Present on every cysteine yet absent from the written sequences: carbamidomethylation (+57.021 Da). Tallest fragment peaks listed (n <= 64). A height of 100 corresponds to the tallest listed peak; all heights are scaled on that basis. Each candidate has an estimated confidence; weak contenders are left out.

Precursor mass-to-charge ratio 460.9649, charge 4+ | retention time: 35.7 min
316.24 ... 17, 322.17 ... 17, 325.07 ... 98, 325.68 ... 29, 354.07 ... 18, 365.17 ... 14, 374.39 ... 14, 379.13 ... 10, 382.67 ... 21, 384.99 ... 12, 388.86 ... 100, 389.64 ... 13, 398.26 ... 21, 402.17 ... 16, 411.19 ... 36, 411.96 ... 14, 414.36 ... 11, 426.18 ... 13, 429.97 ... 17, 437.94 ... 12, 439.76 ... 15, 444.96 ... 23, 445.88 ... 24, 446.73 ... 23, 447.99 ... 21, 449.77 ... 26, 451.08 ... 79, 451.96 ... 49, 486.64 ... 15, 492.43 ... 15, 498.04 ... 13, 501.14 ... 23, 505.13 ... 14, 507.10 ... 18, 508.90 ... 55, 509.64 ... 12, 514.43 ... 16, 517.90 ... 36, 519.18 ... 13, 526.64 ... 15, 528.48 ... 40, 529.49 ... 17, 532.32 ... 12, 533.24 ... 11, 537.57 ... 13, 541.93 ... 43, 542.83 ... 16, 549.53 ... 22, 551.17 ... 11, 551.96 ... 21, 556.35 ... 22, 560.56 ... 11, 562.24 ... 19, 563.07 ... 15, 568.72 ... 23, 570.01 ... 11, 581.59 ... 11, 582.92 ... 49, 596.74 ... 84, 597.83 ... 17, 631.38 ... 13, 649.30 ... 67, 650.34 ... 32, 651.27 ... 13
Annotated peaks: 322.17 (y2 +FR), 451.08 (y3 +E), 649.30 (y5 +PT), 528.48 (b9++), 596.74 (b10++ or y10++)
Sequences that fit:
  HRPVCSGTCHPTEFR, 98%
PTMs: only the fixed ones; Theoretical neutral mass: 1839.8257 Da; Precursor error: +2.6 ppm; Share of listed intensity explained: 18%; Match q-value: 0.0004; Residues the ladder does not order: H1-C9, P11-T12, F14-R15

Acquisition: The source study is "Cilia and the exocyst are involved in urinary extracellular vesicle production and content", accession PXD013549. Source species: Canis lupus familiaris. The sample: strain: MDCK; material: extracellular vesicles from conditioned medium; medium: MEM with 5% exosome-depleted FBS; extract: ultracentrifugation pellet, tryptic digest. Proteolytic enzyme: trypsin. Measured on LTQ Orbitrap Elite. Expect fragment mass errors of up to 0.5 m/z.